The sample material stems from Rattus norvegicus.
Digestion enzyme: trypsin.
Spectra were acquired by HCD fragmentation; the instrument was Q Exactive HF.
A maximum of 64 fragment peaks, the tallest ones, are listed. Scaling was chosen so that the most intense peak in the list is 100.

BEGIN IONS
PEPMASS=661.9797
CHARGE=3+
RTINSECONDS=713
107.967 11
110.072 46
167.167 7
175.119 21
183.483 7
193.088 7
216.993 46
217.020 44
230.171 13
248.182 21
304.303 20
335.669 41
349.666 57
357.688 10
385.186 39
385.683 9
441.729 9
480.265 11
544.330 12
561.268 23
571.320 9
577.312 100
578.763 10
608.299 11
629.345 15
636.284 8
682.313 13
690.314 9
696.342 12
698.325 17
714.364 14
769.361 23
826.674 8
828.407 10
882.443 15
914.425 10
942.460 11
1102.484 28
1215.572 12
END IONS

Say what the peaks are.
110.072 = imm H | 175.119 = y(1) | 230.171 = whole tag | 349.666 = b(4)(2+) | 357.688 = y(6)(2+) | 385.186 = b(5)(2+) | 441.729 = b(6)(2+) | 480.265 = y(4) | 561.268 = b(3) | 577.312 = y(5) | 578.763 = b(8)(2+) | 608.299 = y(10)(2+) | 698.325 = b(4) | 714.364 = y(6) | 769.361 = b(5) | 828.407 = y(7) | 882.443 = b(6) | 942.460 = y(8) | 1102.484 = y(9) | 1215.572 = y(10)

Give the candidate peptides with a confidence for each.
1) [+229.1629]-C[+57.0215]GNHAIC[+57.0215]NNHPGTFR	99%

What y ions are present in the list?
y1, y4, y5, y6, y7, y8, y9 and y10.

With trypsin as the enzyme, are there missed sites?
Count: 0.

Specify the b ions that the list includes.
b3, b4, b5, b6 and b8.